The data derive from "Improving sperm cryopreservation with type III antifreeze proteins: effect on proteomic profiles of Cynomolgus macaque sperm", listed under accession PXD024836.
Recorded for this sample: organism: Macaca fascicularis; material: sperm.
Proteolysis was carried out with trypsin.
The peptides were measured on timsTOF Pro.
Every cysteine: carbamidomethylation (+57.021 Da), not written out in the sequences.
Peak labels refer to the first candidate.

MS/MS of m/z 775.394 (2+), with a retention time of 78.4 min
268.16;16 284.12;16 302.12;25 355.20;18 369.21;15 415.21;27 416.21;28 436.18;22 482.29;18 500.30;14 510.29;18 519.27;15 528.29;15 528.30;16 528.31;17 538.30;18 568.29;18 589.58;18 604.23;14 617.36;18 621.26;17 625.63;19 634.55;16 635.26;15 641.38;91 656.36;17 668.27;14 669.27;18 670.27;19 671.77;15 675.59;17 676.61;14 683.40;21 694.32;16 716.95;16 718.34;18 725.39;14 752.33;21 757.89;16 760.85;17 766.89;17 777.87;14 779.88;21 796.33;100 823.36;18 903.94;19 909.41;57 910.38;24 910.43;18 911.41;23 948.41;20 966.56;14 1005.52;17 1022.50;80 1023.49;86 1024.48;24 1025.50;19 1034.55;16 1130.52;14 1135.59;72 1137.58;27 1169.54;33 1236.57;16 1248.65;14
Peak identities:
436.18  y3
668.27  y5
796.33  y6
909.41  y7
1022.50  y8
1135.59  y9
568.29  y9 2+
1248.65  y10
415.21  b4
528.30  b5
641.38  b6
284.12  b3-H2O
510.29  b5-H2O
966.56  b9-NH3
500.30  a5
766.89  p-NH3 2+
1023.49  y8 iso1
Putative peptide: N[Deamidated]SVLLLIQTMCEK
ID confidence: 95%
Modifications: deamidation on N1
Backbone bonds with an ion: 7 of 12
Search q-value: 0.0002
Stretches of unproven order: N1-V3, T9-M10, C11-K13